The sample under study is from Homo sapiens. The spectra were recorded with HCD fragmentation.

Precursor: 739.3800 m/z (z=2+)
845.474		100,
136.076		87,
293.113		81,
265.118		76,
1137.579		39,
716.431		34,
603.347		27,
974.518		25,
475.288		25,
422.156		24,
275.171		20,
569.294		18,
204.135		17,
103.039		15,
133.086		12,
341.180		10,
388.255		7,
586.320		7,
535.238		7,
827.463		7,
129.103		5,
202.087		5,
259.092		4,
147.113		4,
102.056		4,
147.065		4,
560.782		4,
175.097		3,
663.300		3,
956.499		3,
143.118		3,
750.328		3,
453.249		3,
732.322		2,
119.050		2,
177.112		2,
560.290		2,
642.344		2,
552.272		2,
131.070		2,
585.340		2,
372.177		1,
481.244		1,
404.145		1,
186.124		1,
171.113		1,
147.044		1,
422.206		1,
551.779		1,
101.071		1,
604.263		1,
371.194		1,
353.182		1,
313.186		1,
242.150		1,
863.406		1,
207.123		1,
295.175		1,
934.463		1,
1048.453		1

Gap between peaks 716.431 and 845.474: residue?
Peak-to-peak difference 129.043; matches glutamate (E), residue mass 129.043.

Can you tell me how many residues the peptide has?
Residues: 13.

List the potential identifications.
[Gln->pyro-Glu]-QTKYEELQVTAGK
Chance of being right: 0.99

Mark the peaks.
101.07 = imm(Q), 102.06 = imm(E), 129.10 = y1-H2O, 136.08 = imm(Y), 147.11 = y1, 186.12 = y2-H2O, 204.14 = y2, 242.15 = int. LQ, 259.09 = int. EE, 265.12 = int. YE-CO, 275.17 = y3, 293.11 = int. YE, 313.19 = a3, 341.18 = b3, 353.18 = int. ELQ-H2O, 371.19 = int. ELQ, 372.18 = int. EEL, 404.15 = int. YEE-H2O, 422.16 = int. YEE, 475.29 = y5, 535.24 = int. YEEL, 551.78 = b9++, 560.29 = y10-H2O++, 560.78 = y10-NH3++, 569.29 = y10++, 585.34 = y6-H2O, 586.32 = y6-NH3, 603.35 = y6, 716.43 = y7, 827.46 = y8-H2O, 845.47 = y8, 956.50 = y9-H2O, 974.52 = y9, 1137.58 = y10

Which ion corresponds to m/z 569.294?
The annotation at m/z 569.294 is y10++, which stands for the last 10 residues (YEELQVTAGK), charge 2+.

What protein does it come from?
Keratin, type II cytoskeletal 79 (KRT79, Q5XKE5), residues 338 to 350.